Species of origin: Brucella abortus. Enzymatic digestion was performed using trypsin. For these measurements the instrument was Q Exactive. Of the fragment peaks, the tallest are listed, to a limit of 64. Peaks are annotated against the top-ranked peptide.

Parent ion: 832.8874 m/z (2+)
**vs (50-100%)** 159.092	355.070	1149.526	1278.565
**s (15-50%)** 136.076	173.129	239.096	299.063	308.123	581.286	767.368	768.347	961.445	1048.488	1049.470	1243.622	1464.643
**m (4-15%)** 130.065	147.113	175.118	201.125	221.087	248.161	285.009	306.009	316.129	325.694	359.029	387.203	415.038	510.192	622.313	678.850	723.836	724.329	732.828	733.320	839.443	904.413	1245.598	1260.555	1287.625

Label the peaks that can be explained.
175.118 y1 | 581.286 y4 | 767.368 y5 | 904.413 y6 | 961.445 y7 | 1048.488 y8 | 1149.526 y9 | 1278.565 y10 | 1464.643 y11 | 732.828 y11(2+) | 201.125 b2 | 387.203 b3 | 1260.555 y10-H2O | 173.129 a2 | 316.129 int(WE) | 136.076 imm(Y) | 159.092 imm(W)

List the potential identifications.
SLWETSGHWGWYR [0.99]

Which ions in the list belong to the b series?
b2 and b3.

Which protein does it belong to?
Threonine--tRNA ligase (thrS, Q57D65), residues 305 to 317.

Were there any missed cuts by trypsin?
No site was missed.

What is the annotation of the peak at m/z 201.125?
The ion b2 gives the peak at m/z 201.125; it corresponds to the first 2 residues (SL), charge 1+.